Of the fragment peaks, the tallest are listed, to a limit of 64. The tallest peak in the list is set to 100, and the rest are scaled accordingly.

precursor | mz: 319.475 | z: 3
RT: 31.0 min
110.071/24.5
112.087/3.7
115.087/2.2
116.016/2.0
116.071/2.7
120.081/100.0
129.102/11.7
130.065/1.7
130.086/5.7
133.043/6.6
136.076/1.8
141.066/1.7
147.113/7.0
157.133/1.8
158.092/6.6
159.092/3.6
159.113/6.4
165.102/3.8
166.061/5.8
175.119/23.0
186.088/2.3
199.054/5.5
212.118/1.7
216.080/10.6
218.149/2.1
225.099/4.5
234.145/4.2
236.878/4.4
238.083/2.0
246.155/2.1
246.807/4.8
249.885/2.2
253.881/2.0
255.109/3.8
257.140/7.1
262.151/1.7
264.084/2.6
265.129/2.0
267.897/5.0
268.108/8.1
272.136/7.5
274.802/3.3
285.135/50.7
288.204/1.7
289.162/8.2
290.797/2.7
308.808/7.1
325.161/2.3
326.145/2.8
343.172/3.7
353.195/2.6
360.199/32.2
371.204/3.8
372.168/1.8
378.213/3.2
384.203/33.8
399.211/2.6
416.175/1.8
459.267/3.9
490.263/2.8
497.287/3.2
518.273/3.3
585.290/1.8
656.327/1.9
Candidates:
  FC(+57.02)MFHSK 99%
Modifications: carbamidomethylation on C2 | Monoisotopic mass: 955.4044 Da | Explained intensity: 36% | Backbone bonds with an ion: 5 of 6 | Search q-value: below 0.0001 | Residues the ladder does not order: F1-C2
Identified fragments:
mz,ion
120.081,immonium F
110.071,immonium H
129.102,y1-H2O
147.113,y1
133.043,immonium C(cam)
130.086,y1-NH3
234.145,y2
371.204,y3
518.273,y4
353.195,y3-H2O
325.161,y5^2+
416.175,internal MFH
372.168,internal FHS

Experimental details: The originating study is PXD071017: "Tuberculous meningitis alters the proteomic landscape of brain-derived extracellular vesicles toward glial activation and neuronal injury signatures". Sample organism: Oryctolagus cuniculus. Enzyme: trypsin. The measurements were made on Orbitrap Exploris 240.